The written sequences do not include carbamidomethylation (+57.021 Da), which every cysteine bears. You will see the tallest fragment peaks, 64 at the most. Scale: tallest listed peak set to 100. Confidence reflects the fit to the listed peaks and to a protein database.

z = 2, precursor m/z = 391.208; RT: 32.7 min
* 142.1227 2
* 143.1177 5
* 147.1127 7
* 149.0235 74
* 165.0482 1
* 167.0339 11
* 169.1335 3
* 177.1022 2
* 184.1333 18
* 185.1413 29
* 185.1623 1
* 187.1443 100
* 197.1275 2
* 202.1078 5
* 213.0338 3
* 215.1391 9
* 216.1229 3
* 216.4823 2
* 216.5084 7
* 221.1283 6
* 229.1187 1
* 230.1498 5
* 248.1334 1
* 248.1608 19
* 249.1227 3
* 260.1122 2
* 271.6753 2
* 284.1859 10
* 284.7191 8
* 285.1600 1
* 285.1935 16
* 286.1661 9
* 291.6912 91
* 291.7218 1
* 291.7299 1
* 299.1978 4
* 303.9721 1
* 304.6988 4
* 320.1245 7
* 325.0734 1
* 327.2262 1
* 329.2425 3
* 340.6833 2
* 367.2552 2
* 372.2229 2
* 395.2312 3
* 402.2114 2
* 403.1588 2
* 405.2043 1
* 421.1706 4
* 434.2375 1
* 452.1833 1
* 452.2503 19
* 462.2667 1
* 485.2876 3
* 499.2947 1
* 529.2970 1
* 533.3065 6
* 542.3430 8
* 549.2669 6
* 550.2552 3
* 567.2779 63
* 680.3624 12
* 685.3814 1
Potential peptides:
- TLDGFTK, 99%
Molecular formula: C35H56N8O12
Calculated monoisotopic mass: 780.4018 Da
Protein match: Protein disulfide-isomerase (p4hb, A0A0R4IPV5)
Location: 460-466
Taxon: Danio rerio
Matched peaks:
187.1443 a2
567.2779 y5
452.2503 y4
248.1608 y2
680.3624 y6
215.1391 b2
147.1127 y1
320.1245 int DGF
549.2669 y5-H2O
230.1498 y2-H2O
421.1706 int DGFT
395.2312 y3
550.2552 y5-NH3
340.6833 y6(2+)
197.1275 b2-H2O
434.2375 y4-H2O

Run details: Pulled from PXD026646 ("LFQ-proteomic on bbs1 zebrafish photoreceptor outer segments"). This one is from Danio rerio. Experimental condition: material: photoreceptor outer segments (retina); genotype: wild type sibling; time: adult, 5 months; extract: sucrose gradient enriched outer segments. Digestion of the proteins employed trypsin. Instrument and fragmentation method: Q Exactive HF, HCD.